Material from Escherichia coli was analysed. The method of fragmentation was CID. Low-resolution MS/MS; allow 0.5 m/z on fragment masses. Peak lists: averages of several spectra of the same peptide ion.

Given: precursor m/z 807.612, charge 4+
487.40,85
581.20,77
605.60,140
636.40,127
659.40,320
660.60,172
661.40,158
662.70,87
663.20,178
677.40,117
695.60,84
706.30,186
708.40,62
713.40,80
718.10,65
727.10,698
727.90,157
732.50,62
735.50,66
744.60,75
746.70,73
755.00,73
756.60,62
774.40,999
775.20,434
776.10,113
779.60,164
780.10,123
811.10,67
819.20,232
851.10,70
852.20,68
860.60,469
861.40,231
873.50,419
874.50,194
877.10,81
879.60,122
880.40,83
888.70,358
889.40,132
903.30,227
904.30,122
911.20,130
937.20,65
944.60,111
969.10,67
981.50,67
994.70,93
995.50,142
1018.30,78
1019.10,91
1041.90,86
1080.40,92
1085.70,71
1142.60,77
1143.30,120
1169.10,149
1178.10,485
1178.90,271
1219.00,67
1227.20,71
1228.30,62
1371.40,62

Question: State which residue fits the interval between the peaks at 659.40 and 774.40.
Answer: For a gap of 115.00, the match is aspartate (D), with residue mass 115.03.

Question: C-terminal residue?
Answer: Arginine, written R.

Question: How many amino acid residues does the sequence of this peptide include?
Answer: It has 29 residues.

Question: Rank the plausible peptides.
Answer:
1) YM[+15.9949]HLFSGEVEDQPAVTDM[+15.9949]SNAVDGDLQAR | 98%

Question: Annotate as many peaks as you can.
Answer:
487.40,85 y4
581.20,77 ?
605.60,140 b10²⁺
636.40,127 ?
659.40,320 y6
660.60,172 y6 13C
661.40,158 ?
662.70,87 ?
663.20,178 b11²⁺
677.40,117 ?
695.60,84 ?
706.30,186 ?
708.40,62 b5
713.40,80 ?
718.10,65 ?
727.10,698 b12²⁺
727.90,157 ?
732.50,62 ?
735.50,66 ?
744.60,75 ?
746.70,73 ?
755.00,73 y14²⁺
756.60,62 ?
774.40,999 y7
775.20,434 ?
776.10,113 ?
779.60,164 ?
780.10,123 ?
811.10,67 b14²⁺
819.20,232 ?
851.10,70 ?
852.20,68 ?
860.60,469 b15²⁺
861.40,231 ?
873.50,419 y8
874.50,194 y8 13C
877.10,81 ?
879.60,122 y17-H2O²⁺
880.40,83 ?
888.70,358 y17²⁺
889.40,132 ?
903.30,227 ?
904.30,122 ?
911.20,130 b16²⁺
937.20,65 ?
944.60,111 y9
969.10,67 ?
981.50,67 b8
994.70,93 ?
995.50,142 ?
1018.30,78 ?
1019.10,91 ?
1041.90,86 b18²⁺
1080.40,92 b9
1085.70,71 b19²⁺
1142.60,77 b20²⁺
1143.30,120 ?
1169.10,149 b21-H2O²⁺
1178.10,485 b21²⁺
1178.90,271 ?
1219.00,67 ?
1227.20,71 ?
1228.30,62 ?
1371.40,62 b25²⁺

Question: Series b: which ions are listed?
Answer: b5, b8, b9, b10, b11, b12, b14, b15, b16, b18, b19, b20, b21 and b25.

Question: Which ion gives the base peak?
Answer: What appears at m/z 774.40 is y7, namely the last 7 residues (DGDLQAR), charge 1+.

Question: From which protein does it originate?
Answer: UPF0502 protein YceH (yceH, P29217), residues 163 to 191.